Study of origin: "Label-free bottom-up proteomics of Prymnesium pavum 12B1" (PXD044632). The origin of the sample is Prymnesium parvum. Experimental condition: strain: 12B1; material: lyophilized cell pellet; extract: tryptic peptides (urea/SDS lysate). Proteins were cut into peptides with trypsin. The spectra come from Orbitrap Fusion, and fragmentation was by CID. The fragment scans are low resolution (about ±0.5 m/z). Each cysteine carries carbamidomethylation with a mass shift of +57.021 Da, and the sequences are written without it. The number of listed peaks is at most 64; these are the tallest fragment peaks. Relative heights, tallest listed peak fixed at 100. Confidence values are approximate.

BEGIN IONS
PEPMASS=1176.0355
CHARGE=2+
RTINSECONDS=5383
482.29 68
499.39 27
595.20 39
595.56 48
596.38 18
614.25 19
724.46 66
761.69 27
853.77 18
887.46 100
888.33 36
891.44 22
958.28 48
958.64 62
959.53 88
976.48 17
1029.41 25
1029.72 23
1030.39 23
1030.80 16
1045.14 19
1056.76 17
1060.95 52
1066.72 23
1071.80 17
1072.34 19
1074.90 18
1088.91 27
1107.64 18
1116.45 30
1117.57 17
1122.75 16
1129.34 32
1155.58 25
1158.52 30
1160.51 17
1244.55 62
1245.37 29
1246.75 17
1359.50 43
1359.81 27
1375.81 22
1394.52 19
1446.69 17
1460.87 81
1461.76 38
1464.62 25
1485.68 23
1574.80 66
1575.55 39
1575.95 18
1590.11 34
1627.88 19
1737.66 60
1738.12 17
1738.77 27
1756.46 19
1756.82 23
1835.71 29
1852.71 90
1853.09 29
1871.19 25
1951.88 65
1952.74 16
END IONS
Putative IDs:
- ISAQVDYNTDAGSAAYELGYSR (prob. 99%)
Bonds covered: 14 of 21
Source protein: Uncharacterized protein (AB1Y20_008974, A0AB34K2I1)
Location: 163-184
Observed mass: 2350.056 Da
Peaks accounted for:
y7: 887.46
y17: 1852.71
y14: 1460.87
y4: 482.29
y15: 1574.80
y6: 724.46
y18: 1951.88
y8: 958.64
y12: 1244.55
y16: 1737.66
y5: 595.56
y13: 1359.50
y14 isotope: 1461.76
y7 isotope: 888.33
y10: 1116.45
y12 isotope: 1245.37
y17-NH3: 1835.71
b5: 499.39
y11-H2O: 1155.58
b15: 1464.62
y9: 1029.41
b17: 1756.82
b8: 891.44
b16: 1627.88
b6: 614.25
b10: 1107.64
y10 isotope: 1117.57
y18++: 976.48
b15-H2O: 1446.69
b11-H2O: 1160.51
y18 isotope: 1952.74